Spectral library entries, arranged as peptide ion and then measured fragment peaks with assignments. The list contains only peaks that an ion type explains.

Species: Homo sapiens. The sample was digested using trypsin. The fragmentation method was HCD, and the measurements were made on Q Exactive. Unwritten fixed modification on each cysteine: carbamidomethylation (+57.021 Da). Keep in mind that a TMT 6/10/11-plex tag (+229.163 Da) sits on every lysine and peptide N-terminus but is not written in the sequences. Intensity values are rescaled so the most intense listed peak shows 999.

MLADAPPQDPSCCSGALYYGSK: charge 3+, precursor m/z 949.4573
133.04 67 imm. C(cam)
136.08 96 imm. Y
167.08 39 internal PS-H2O
185.09 79 internal PS
230.17 553 tag ion
323.17 42 internal PPQ
327.11 81 internal PSC-H2O
341.15 97 internal PQD
345.12 43 internal PSC
361.21 163 b_1
376.28 221 y_1
438.20 374 internal PPQD
463.31 97 y_2
474.30 147 b_2
520.33 329 y_3
545.33 94 b_3
660.36 999 b_4
683.39 396 y_4
703.40 75 a_5
731.40 684 b_5
828.45 93 b_6
846.46 302 y_5
959.54 90 y_6
1053.56 70 b_8
1087.60 43 y_8
1168.59 183 b_9
Confidence: very high, 99%

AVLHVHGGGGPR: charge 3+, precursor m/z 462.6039
110.07 941 imm. H
158.09 51 y_1-NH3
167.09 24 internal HG-CO
175.12 73 y_1
195.09 109 internal HG
209.14 63 internal HV-CO
229.09 20 internal GGGG
230.17 109 tag ion
237.13 67 internal HV
255.15 126 y_2-NH3
272.17 30 y_2
273.21 45 a_1
301.21 140 b_1
312.17 65 y_3-NH3
319.16 380 y_7^2
325.71 172 b_4^2
329.19 33 y_3
351.18 34 internal VHGG
369.19 34 y_4-NH3
372.28 106 a_2
386.22 23 y_4
400.28 580 b_2
426.21 28 y_5-NH3
437.23 28 y_9^2
443.24 123 y_5
483.23 63 y_6-NH3
485.37 84 a_3
500.26 835 y_6
513.36 999 b_3
557.82 30 b_10^2
620.29 50 y_7-NH3
622.43 177 a_4
637.32 404 y_7
650.42 299 b_4
736.38 60 y_8
749.49 75 b_5
Confidence: very high, 99%

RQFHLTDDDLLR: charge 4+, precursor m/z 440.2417
110.07 732 imm. H
120.08 112 imm. F
158.09 146 y_1-NH3
175.12 626 y_1
201.12 83 internal DL-CO
217.08 59 internal TD
229.12 54 internal DL
230.17 231 tag ion
231.06 92 internal DD
257.67 113 b_2^2
266.83 60 b_4^3
271.18 202 y_2-NH3
288.20 634 y_2
331.20 153 b_3^2
346.09 118 internal DDD
391.22 118 b_4-NH3^2
399.73 999 b_4^2
401.29 432 y_3
456.28 101 b_5^2
497.30 126 b_2-NH3
516.32 270 y_4
564.31 54 b_7^2
621.83 86 b_8^2
631.34 151 y_5
633.40 88 a_3
644.37 189 b_3-NH3
661.40 198 b_3
746.37 134 y_6
770.46 60 a_4
798.46 92 b_4
Confidence: very high, 99%

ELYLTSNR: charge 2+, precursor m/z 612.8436
112.09 79 imm. R-NH3
136.08 113 imm. Y
158.09 155 y_1-NH3
175.12 547 y_1
202.08 55 internal SN
215.14 35 internal LT
230.17 430 tag ion
249.16 77 internal LY-CO
272.14 209 y_2-NH3
277.15 127 internal LY
289.16 75 y_2
331.22 233 a_1
359.17 123 y_3-NH3
359.21 532 b_1
376.19 101 y_3
444.30 109 a_2
460.22 91 y_4-NH3
472.30 542 b_2
477.24 144 y_4
573.30 37 y_5-NH3
590.33 155 y_5
603.84 212 p-H2O^2
604.33 152 p-NH3^2
607.37 161 a_3
635.36 999 b_3
720.45 69 a_4
748.45 495 b_4
753.39 244 y_6
821.50 37 a_5
831.48 111 b_5-H2O
849.49 204 b_5
866.47 459 y_7
908.53 35 a_6
918.52 74 b_6-H2O
936.53 71 b_6
1050.57 35 b_7
Confidence: very high, 99%